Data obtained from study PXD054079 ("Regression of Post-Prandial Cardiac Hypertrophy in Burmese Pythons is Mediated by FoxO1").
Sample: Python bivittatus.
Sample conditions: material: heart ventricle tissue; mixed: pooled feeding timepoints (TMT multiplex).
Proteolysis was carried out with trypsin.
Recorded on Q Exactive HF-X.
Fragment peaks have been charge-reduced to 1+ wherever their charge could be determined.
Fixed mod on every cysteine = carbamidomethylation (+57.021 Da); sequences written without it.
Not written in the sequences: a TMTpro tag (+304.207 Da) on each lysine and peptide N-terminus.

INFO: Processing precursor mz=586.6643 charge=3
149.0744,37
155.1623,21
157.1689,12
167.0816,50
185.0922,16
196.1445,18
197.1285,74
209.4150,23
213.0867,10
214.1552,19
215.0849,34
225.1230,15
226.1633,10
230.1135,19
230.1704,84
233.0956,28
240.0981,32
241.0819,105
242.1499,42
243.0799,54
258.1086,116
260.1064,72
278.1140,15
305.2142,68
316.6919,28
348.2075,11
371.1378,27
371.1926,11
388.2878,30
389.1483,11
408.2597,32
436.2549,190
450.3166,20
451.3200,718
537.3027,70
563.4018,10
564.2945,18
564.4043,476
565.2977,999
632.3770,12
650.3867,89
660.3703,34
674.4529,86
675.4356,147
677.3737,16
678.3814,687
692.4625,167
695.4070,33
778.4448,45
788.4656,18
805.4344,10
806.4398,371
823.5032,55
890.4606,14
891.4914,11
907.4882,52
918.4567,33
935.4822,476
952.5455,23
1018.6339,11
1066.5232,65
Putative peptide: MEIQEMQLK
Est. probability: 50%
Competing matches: MELQEMQLK - 45%
The I/L forms fit the peaks equally well.
Measured neutral mass: 1756.971 Da
Peaks accounted for, taking the likeliest candidate: 451.32 -> y1+, 226.16 -> y1++, 564.40 -> y2+, 692.46 -> y3+, 823.50 -> y4+, 952.55 -> y5+, 436.25 -> b1+, 565.30 -> b2+, 678.38 -> b3+, 806.44 -> b4+, 935.48 -> b5+, 1066.52 -> b6+, 674.45 -> y3-H2O+, 675.44 -> y3-NH3+, 660.37 -> b3-H2O+, 918.46 -> b5-NH3+, 408.26 -> a1+, 537.30 -> a2+, 650.39 -> a3+, 778.44 -> a4+, 907.49 -> a5+, 214.16 -> int. IQ-CO, 230.11 -> int. QE-CO, 240.10 -> int. QE-H2O, 242.15 -> int. IQ, 258.11 -> int. QE, 260.11 -> int. MQ, 371.14 -> int. QEM-H2O, 371.19 -> int. EIQ, 389.15 -> int. QEM, 305.21 -> intact tag